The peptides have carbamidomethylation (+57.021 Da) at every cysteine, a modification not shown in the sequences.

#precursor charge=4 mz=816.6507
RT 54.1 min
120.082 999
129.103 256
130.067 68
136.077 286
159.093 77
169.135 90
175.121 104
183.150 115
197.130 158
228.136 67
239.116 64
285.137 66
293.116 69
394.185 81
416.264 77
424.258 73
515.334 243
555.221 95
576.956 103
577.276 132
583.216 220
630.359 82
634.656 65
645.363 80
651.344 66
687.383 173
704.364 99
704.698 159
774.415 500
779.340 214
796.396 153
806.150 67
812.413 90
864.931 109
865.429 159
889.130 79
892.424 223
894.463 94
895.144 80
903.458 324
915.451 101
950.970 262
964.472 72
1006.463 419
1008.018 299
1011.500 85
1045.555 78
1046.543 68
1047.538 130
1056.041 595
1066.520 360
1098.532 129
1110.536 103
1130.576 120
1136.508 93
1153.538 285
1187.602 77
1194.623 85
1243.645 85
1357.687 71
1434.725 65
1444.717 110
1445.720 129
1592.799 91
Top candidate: (carb)-GSEEHPVINFPLATHFSYKYESGDVLQR
Reliability: about even
Peak assignments: {"immonium F": 120.082, "immonium Y": 136.077, "internal PV-CO": 169.135, "y1+": 175.121, "internal PV": 197.130, "internal IN": 228.136, "internal TH": 239.116, "internal HF": 285.137, "internal YE": 293.116, "y3+": 416.264, "internal PVIN": 424.258, "y4+": 515.334, "a5+": 555.221, "y14+++": 576.956, "b10++": 577.276, "b5+": 583.216, "y5+": 630.359, "y6+": 687.383, "y18+++": 704.364, "y18+++ isotope": 704.698, "y7+": 774.415, "b7+": 779.340, "y13++": 796.396, "y14++": 864.931, "y14++ isotope": 865.429, "b8+": 892.424, "y23+++": 894.463, "y8+": 903.458, "y15++": 915.451, "y16++": 950.970, "b9+": 1006.463, "y18-NH3++": 1047.538, "y18++": 1056.041, "y9+": 1066.520, "b10-NH3+": 1136.508, "b10+": 1153.538, "y10+": 1194.623, "y11+": 1357.687, "b13+": 1434.725, "y12+": 1444.717, "y12+ isotope": 1445.720}

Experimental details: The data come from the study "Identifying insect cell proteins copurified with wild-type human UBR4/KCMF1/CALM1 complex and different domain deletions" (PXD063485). Species: Trichoplusia ni. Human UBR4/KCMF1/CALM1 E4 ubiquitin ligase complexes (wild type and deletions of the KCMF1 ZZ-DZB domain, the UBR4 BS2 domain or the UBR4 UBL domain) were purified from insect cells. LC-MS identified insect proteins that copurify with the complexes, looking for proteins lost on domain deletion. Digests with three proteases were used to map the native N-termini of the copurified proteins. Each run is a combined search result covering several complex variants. Sample conditions: strain: High Five cells; material: purified recombinant human UBR4/KCMF1/CALM1 complex with copurified insect proteins; extract: HisTrap affinity and size-exclusion purification. Proteins were subjected to digestion with trypsin. Instrument: Orbitrap Exploris 480 (fragmentation by HCD).